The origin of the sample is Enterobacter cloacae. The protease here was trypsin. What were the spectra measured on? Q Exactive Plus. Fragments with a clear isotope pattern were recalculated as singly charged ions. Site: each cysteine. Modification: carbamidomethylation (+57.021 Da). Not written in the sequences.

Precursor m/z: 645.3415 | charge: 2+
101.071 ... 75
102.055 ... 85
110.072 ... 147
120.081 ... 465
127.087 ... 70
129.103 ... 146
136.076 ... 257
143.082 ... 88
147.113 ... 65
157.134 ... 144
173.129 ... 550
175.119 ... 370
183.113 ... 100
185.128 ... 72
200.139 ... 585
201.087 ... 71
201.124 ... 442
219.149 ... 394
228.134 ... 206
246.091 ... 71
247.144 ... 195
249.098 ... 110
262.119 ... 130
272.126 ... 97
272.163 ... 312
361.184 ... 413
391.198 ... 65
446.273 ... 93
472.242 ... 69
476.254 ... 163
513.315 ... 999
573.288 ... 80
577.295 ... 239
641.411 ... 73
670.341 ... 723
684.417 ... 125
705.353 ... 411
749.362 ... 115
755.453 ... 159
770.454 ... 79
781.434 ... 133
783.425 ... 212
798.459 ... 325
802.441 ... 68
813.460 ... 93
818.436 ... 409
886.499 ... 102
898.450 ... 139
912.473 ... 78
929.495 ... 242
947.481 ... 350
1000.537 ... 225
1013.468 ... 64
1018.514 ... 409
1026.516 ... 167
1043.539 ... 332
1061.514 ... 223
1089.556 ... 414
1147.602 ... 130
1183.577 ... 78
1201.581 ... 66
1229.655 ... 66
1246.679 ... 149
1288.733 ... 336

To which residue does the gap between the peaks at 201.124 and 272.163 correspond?
Between the peaks lies a gap of 71.039, matching alanine (A), for which the residue mass is 71.037.

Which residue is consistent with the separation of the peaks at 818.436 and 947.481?
Subtraction gives 129.045, which matches the residue mass of glutamate (E) (129.043).

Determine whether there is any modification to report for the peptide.
No, none.

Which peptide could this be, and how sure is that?
SLAAEIQTSVDR, probability 99%

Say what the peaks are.
173.13 = a2 | 201.12 = b2 | 1089.56 = y10 | 705.35 = y6 | 1018.51 = y9 | 818.44 = y7 | 175.12 = y1 | 947.48 = y8 | 272.16 = b3 | 577.30 = y5 | 1000.54 = b10 | 183.11 = b2-H2O | 272.13 = internal AAE | 102.06 = imm. E | 101.07 = imm. Q | 472.24 = b5

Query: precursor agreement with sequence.
Against the calculated m/z of 645.3384, the error is +4.8 ppm.

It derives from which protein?
Translation initiation factor IF-2 (infB_1, A0A377LUL9), residues 8 to 19 (other genes whose proteins hold it: 1).